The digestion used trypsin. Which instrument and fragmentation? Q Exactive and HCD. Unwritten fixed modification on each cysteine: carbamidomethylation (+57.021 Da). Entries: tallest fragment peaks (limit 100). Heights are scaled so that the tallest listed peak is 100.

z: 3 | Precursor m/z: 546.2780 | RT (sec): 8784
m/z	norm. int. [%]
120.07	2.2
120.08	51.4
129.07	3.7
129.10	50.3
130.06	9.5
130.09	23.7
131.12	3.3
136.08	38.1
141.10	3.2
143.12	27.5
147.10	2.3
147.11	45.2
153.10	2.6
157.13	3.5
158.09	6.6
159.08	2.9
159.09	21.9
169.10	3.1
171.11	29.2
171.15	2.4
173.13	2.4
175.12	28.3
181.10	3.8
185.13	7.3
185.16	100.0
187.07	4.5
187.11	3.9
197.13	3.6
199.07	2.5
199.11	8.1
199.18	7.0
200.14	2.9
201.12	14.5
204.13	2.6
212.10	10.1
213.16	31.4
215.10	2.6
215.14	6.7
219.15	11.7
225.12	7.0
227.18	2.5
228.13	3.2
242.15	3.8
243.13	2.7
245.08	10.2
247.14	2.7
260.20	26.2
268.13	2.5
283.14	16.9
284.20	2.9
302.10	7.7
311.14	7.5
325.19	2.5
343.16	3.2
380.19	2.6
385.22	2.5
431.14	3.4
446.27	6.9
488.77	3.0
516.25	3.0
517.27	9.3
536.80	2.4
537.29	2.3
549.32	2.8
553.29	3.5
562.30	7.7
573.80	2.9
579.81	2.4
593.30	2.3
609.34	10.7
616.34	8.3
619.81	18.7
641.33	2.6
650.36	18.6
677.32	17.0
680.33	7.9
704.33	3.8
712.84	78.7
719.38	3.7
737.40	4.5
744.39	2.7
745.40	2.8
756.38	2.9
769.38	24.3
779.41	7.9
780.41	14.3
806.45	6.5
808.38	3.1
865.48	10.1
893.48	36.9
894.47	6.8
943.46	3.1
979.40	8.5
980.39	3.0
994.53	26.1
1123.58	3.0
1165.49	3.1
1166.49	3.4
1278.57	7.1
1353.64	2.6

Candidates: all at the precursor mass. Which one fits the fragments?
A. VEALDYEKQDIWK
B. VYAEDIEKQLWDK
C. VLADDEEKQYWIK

Selected: C, VLADDEEKQYWIK. Counting the matched b and y ions gives 3 for A, 2 for B and 16 for C.

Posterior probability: 99%
Interpreted peaks: y1 at 147.11; y2 at 260.20; y3 at 446.27; y4 at 609.34; y5 at 737.40; y6 at 865.48; y7 at 994.53; y8 at 1123.58; y8++ at 562.30; y9++ at 619.81; y10 at 1353.64; y10++ at 677.32; y11++ at 712.84; y12++ at 769.38; b2 at 213.16; b3 at 284.20; y1-H2O at 129.10; y1-NH3 at 130.09; y7-H2O++ at 488.77; y8-H2O++ at 553.29; y11-NH3++ at 704.33; a2 at 185.16; int(LA-CO) at 157.13; int(LA) at 185.13; int(AD) at 187.07; int(DE) at 245.08; int(ADD) at 302.10; int(ADDE) at 431.14; Y immonium at 136.08; W immonium at 159.09